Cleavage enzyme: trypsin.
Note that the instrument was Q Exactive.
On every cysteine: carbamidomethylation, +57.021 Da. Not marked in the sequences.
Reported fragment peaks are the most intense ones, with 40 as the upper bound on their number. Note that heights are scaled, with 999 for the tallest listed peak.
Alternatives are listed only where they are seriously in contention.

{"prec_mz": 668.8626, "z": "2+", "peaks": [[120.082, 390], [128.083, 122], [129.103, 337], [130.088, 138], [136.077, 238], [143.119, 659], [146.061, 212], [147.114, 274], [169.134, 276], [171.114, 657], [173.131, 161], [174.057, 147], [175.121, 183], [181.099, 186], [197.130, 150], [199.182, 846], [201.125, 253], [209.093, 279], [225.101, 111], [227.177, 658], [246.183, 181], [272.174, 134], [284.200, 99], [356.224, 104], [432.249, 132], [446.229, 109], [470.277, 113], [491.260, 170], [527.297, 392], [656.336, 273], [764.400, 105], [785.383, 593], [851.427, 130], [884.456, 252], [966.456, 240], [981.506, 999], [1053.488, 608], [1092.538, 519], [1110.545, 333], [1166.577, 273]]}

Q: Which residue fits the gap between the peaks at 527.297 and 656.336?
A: A difference of 129.039 is observed; it matches glutamate (E), residue mass 129.043.

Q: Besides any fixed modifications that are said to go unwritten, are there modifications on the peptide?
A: Yes, list formylation on T3.

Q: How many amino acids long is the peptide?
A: 12 residues long.

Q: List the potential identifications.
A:
#1 LLT[+27.9949]PVEEGPTPR (90%)

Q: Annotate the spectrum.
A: y(9) (981.506), a(2) (199.182), b(2) (227.177), y(7) (785.383), y(10)-H2O (1092.538), y(5) (527.297), y(10) (1110.545), int. PV-CO (169.134), y(6) (656.336), y(8) (884.456), y(1) (175.121), y(9)++ (491.260), int. PV (197.130), y(2) (272.174), y(4) (470.277), b(3) (356.224)

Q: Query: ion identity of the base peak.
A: It is y(9) at m/z 981.506: the last 9 residues (PVEEGPTPR), charge 1+.

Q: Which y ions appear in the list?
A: y1, y2, y4, y5, y6, y7, y8, y9 and y10.